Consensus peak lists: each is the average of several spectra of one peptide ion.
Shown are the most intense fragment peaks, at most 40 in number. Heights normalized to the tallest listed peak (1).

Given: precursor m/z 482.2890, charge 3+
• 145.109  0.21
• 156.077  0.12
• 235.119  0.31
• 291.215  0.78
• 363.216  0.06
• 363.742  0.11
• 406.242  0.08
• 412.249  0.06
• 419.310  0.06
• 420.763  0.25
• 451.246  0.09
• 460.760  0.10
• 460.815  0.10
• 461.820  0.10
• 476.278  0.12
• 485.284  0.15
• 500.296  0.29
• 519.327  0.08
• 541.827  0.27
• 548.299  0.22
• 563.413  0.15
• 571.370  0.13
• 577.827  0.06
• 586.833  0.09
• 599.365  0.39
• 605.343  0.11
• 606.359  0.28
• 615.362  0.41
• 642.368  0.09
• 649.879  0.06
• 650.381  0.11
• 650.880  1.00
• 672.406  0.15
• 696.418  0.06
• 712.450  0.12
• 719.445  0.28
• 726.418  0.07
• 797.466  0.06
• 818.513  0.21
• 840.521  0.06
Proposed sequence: [iTRAQ4plex]-AFLENYK[iTRAQ4plex]K[iTRAQ4plex]
Confidence: 99%
Order not shown by the fragments: none
Fragment matches: 145.109 is intact tag | 291.215 is y1 | 363.216 is b2 | 363.742 is y3++ | 412.249 is y4-NH3++ | 420.763 is y4++ | 485.284 is y5++ | 541.827 is y6++ | 563.413 is y2 | 577.827 is b7++ | 605.343 is b4 | 606.359 is y7-H2O++ | 615.362 is y7++ | 840.521 is y4

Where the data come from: The biological source of the sample is Plasmodium falciparum. For these spectra the fragmentation method was HCD.